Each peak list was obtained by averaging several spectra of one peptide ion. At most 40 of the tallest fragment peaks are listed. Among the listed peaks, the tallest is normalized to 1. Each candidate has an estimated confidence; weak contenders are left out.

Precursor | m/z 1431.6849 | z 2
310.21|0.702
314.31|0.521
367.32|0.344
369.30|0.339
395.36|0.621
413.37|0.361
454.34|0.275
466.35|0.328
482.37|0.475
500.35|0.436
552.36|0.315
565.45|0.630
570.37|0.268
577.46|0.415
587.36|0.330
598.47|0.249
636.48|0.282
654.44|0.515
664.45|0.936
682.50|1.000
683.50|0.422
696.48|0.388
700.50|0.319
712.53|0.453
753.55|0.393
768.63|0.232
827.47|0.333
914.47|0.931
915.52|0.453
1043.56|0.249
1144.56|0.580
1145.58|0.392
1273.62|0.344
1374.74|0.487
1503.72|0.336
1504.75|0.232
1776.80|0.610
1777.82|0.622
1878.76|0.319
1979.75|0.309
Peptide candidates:
- VLTVSSILATTGTDETETESDDSTVYK (near certain, 99%)
Explained intensity: 65%
Order taken from the database: V1-T3, L8-T11, G12-D14, D22-V25, Y26-K27
Labelled peaks:
* 310.21 = y2+
* 314.31 = b3+
* 395.36 = b4-H2O+
* 413.37 = b4+
* 482.37 = b5-H2O+
* 500.35 = b5+
* 570.37 = b6-NH3+
* 587.36 = b6+
* 682.50 = b7-H2O+
* 683.50 = b7-H2O+ M+1
* 700.50 = b7+
* 712.53 = y6+
* 827.47 = y7+
* 914.47 = y8+
* 915.52 = y8+ M+1
* 1043.56 = y9+
* 1144.56 = y10+
* 1145.58 = y10+ M+1
* 1273.62 = y11+
* 1374.74 = y12+
* 1503.72 = y13+
* 1504.75 = y13+ M+1
* 1776.80 = y16+
* 1777.82 = y16+ M+1

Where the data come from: Species: Zea mays. Fragment ions were generated by HCD. Expect fragment mass errors of up to 0.5 m/z.